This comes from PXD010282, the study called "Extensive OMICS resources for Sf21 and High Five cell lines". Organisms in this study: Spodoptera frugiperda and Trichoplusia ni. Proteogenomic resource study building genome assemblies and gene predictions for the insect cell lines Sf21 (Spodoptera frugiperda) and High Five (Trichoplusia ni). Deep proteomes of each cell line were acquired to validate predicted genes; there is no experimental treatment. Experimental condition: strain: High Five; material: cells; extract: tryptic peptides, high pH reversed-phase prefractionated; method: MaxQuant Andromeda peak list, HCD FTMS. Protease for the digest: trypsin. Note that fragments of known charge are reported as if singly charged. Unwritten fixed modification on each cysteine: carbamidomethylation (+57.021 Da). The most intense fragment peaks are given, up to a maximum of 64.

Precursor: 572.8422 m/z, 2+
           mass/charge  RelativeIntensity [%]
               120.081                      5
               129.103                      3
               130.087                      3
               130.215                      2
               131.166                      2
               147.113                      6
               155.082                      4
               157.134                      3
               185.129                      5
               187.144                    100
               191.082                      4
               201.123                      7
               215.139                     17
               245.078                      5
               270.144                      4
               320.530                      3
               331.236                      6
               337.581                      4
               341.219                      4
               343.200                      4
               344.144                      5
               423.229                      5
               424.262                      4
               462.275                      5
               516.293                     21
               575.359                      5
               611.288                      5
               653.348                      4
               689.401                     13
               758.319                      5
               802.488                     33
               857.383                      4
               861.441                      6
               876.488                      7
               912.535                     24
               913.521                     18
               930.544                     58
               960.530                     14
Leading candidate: TIQLNLMALK - firm, 99%
Molecular formula: C51H93N13O14S
Explained intensity: 66%
Cleavages seen: 7 of 9
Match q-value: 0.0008
Organism: Trichoplusia ni
Measured neutral mass: 1143.670 Da
Assigned peaks: 129.103 = y1-H2O; 130.087 = y1-NH3; 147.113 = y1; 157.134 = AL-CO internal; 185.129 = AL internal; 187.144 = a2; 215.139 = b2; 331.236 = y3; 341.219 = LNL internal; 343.200 = b3; 462.275 = y4; 575.359 = y5; 689.401 = y6; 802.488 = y7; 913.521 = y8-NH3; 930.544 = y8